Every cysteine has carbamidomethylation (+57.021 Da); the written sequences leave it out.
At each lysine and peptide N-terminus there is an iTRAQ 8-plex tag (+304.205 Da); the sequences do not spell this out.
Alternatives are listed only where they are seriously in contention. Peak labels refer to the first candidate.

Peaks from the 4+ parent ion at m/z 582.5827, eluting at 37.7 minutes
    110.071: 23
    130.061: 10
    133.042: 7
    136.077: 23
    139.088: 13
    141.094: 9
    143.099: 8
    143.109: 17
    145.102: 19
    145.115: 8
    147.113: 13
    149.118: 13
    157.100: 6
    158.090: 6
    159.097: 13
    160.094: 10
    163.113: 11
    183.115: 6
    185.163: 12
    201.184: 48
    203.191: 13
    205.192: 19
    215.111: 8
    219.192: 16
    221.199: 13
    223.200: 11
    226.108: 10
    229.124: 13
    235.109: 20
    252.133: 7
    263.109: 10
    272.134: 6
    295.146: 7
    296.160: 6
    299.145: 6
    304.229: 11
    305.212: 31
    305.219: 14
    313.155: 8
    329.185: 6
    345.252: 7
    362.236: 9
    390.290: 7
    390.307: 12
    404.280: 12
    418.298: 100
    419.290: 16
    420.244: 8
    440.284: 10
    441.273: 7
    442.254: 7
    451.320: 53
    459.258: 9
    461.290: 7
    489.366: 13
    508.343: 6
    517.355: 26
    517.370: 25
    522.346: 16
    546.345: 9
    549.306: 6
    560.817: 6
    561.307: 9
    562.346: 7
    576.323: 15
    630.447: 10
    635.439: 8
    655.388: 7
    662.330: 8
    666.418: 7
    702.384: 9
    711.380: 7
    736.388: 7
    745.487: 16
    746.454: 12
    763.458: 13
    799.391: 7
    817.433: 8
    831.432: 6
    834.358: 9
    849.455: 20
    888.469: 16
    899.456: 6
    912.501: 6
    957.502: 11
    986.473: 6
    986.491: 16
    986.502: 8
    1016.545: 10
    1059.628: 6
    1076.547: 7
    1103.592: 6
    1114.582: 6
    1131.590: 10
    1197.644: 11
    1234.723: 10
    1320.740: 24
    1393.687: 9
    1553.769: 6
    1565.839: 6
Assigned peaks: 451.32 y1, 666.42 y3, 763.46 y4, 560.82 y7^2, 1320.74 y9, 849.46 y12^2, 418.30 b1, 517.37 b2, 630.45 b3, 745.49 b4, 562.35 y2-NH3, 1103.59 y7-NH3, 1565.84 y11-NH3, 390.31 a1, 489.37 a2, 305.21 tag ion
Likeliest peptide: IVIDFDSINSRPSQK
Reliability: 99%
Modifications: only the fixed ones
Calculated monoisotopic mass: 2326.3106 Da
Error: -3.8 ppm
Explained intensity: 28%
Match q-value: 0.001
From protein: dCMP deaminase (DCTD, A0ABI7WZC6)
Location: 477-491
Measured neutral mass: 2326.302 Da
Order not shown by the fragments: F5-D6, S7-I8, N9-R11, S13-Q14

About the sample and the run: Species: Felis catus. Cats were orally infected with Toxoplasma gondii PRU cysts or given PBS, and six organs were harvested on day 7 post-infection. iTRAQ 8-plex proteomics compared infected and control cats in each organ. Conditions of this sample: time: 7 days post-infection. The proteins were cleaved with trypsin. The experiment used TripleTOF 5600 as its mass spectrometer.